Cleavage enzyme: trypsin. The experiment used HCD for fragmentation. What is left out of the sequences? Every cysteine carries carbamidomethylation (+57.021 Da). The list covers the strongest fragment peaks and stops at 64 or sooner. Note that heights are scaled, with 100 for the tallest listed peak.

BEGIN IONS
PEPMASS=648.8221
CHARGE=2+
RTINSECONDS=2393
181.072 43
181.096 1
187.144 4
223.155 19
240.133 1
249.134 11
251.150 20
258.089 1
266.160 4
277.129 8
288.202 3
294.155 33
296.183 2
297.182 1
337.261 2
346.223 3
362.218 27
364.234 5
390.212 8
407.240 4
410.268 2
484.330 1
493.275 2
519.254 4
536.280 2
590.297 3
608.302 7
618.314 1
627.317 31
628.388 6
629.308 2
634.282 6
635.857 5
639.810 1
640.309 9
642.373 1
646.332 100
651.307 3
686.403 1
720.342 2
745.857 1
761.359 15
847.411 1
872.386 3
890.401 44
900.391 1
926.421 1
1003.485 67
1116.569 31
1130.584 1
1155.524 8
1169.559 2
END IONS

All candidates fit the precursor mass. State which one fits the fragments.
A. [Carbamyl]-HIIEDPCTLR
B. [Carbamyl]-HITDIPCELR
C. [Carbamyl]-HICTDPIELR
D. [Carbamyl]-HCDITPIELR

Result: A, [Carbamyl]-HIIEDPCTLR.

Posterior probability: 99%
Ions assigned:
- y5+, 646.332
- y8+, 1003.485
- y7+, 890.401
- b1+, 181.072
- b2+, 294.155
- y9+, 1116.569
- y6+, 761.359
- parent-NH3++, 640.309
- a2+, 266.160
- b3+, 407.240
- y2+, 288.202
- b5+, 651.307
- y7-H2O+, 872.386
- y5-NH3+, 629.308
- b4+, 536.280
- internal-PC, 258.089
- parent-H2O++, 639.810